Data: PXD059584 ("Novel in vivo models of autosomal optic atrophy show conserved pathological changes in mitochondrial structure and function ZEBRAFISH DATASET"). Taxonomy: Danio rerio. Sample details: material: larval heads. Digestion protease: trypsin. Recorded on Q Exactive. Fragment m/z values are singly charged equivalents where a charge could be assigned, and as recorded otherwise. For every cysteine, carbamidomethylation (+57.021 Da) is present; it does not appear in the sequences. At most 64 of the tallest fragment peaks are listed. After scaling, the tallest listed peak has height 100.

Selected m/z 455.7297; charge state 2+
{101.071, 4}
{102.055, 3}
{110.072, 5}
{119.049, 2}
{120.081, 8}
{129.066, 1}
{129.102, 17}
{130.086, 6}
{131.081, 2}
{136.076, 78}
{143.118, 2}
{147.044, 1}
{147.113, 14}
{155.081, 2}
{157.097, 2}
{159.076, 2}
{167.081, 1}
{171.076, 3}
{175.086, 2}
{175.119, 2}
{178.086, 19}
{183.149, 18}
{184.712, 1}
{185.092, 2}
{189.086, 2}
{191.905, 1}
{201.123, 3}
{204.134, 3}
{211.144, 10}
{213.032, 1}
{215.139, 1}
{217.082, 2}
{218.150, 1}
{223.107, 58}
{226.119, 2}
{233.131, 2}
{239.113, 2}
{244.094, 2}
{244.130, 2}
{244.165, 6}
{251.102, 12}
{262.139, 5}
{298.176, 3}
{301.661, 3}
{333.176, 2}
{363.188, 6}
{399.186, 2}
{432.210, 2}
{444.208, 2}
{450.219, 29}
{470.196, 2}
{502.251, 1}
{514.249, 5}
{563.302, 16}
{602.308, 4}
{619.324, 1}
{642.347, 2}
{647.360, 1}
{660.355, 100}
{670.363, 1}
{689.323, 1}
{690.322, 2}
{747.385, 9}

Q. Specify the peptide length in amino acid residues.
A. It has 8 residues.

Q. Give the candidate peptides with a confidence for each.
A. {"YSPLSTDK": 0.99}

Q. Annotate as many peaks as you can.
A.
| m/z | ion |
|---|---|
| 147.113 | y(1) |
| 262.139 | y(2) |
| 363.188 | y(3) |
| 450.219 | y(4) |
| 563.302 | y(5) |
| 660.355 | y(6) |
| 747.385 | y(7) |
| 251.102 | b(2) |
| 129.102 | y(1)-H2O |
| 130.086 | y(1)-NH3 |
| 244.130 | y(2)-H2O |
| 432.210 | y(4)-H2O |
| 642.347 | y(6)-H2O |
| 223.107 | a(2) |
| 157.097 | int. SP-CO |
| 167.081 | int. SP-H2O |
| 171.076 | int. ST-H2O |
| 183.149 | int. PL-CO |
| 185.092 | int. SP |
| 189.086 | int. ST |
| 201.123 | int. LS |
| 211.144 | int. PL |
| 217.082 | int. TD |
| 298.176 | int. SPL |
| 514.249 | int. PLSTD |
| 136.076 | imm Y |

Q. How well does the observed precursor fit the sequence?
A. The deviation from the calculated m/z of 455.7295 is +0.5 ppm.

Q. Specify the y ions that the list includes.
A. y1, y2, y3, y4, y5, y6 and y7.

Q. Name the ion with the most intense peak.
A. m/z 660.355 corresponds to y(6), i.e. the last 6 residues (PLSTDK), charge 1+.